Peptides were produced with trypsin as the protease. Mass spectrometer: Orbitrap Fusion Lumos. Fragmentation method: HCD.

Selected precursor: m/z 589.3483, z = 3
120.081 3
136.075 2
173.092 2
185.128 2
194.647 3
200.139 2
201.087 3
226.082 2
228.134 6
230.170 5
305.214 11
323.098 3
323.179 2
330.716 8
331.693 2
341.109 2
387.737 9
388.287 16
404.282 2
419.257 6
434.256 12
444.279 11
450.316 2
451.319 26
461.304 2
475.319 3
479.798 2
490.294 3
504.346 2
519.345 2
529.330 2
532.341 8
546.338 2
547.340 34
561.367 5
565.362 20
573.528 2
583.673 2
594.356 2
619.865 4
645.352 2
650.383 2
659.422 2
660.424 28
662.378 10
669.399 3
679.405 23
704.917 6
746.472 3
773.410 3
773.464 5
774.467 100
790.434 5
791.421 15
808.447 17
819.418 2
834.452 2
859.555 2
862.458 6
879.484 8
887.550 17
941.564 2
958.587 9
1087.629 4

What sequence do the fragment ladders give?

The precursor is at m/z 589.3483, its charge is 3+, and its neutral mass is 1765.023 Da.

Series: y; read from: C-terminus; start: water plus a proton (19.018):
y1 451.319: +432.301 = K(+304.21)
y2 565.362: +114.043 = N
y3 679.405: +114.043 = N
y4 808.447: +129.042 = E
y5 879.484: +71.037 = A
MH+ minus the last y ion: 886.55 = a stretch that the mass alone does not identify

With a proton (1.007) as the starting point, the b ladder from the N-terminus reads:
b1 434.256: +433.249 = E with the terminal +304.21
b2 547.340: +113.084 = L/I
b3 660.424: +113.084 = L/I
b4 774.467: +114.043 = N
b5 887.550: +113.083 = L/I
b6 958.587: +71.037 = A
b7 1087.629: +129.042 = E
How far from the last b ion to MH+ minus water? 660.39 = a stretch that the mass alone does not identify

The peptide assignment is [TMTpro]-ELLNLAENNK[TMTpro], for which the calculated mass is 1765.023 Da. These steps cannot tell L from I.

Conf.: 99%
Peaks accounted for: 451.319 y1, 565.362 y2, 679.405 y3, 808.447 y4, 879.484 y5, 434.256 b1, 547.340 b2, 660.424 b3, 774.467 b4, 887.550 b5, 958.587 b6, 1087.629 b7, 662.378 y3-NH3, 331.693 y3-NH3++, 790.434 y4-H2O, 791.421 y4-NH3, 862.458 y5-NH3, 529.330 b2-H2O, 941.564 b6-NH3, 519.345 a2, 746.472 a4, 859.555 a5, 583.673 precursor-NH3+++, 173.092 internal AE-CO, 185.128 internal LA, 200.139 internal LN-CO, 201.087 internal AE, 228.134 internal LN, 305.214 cleaved tag